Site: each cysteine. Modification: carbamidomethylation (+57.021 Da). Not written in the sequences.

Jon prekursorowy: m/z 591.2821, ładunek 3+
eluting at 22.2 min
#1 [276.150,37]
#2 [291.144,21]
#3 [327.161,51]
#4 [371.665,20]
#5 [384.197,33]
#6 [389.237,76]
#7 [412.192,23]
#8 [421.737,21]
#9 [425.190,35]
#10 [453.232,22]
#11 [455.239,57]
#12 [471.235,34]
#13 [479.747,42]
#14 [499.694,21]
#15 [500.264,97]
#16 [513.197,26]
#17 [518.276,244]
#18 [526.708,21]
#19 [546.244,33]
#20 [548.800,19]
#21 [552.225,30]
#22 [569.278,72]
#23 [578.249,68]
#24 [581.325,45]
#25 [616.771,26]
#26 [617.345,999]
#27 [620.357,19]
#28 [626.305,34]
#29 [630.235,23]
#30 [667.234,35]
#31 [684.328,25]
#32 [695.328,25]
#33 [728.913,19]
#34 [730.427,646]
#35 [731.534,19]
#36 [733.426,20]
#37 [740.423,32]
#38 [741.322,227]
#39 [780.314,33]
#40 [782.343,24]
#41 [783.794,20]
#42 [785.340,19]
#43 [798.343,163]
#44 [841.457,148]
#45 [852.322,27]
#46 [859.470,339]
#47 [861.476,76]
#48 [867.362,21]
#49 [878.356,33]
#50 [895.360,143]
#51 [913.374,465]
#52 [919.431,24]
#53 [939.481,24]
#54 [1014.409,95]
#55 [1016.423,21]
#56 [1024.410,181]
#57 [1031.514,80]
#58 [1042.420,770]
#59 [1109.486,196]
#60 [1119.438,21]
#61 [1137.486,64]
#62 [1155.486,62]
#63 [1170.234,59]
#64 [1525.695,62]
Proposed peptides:
* FVHANGDGDEIVEIEK (0.99)
Modifications: none | Monoisotopic mass: 1770.8424 Da | Explained intensity: 79% | Cleavages seen: 13 of 15 | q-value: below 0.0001 | Protein: Amine oxidase (PDIGIT_LOCUS8164, A0A9W4UI21)
Annotated peaks:
276.15 → y2+
389.24 → y3+
518.28 → y4+
617.35 → y5+
730.43 → y6+
859.47 → y7+
1031.51 → y9+
1525.70 → y14+
384.20 → b3+
455.24 → b4+
569.28 → b5+
626.31 → b6+
741.32 → b7+
798.34 → b8+
913.37 → b9+
1042.42 → b10+
1155.49 → b11+
578.25 → b11++
500.26 → y4-H2O+
841.46 → y7-H2O+
895.36 → b9-H2O+
1024.41 → b10-H2O+
513.20 → b10-NH3++
1137.49 → b11-H2O+

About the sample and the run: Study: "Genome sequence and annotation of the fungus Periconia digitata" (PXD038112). Sampled organism(s): Periconia digitata. Sample details: strain: Y3 (CNCM I-4278); material: mycelium. Digestion protease: trypsin. Instrument: timsTOF Pro.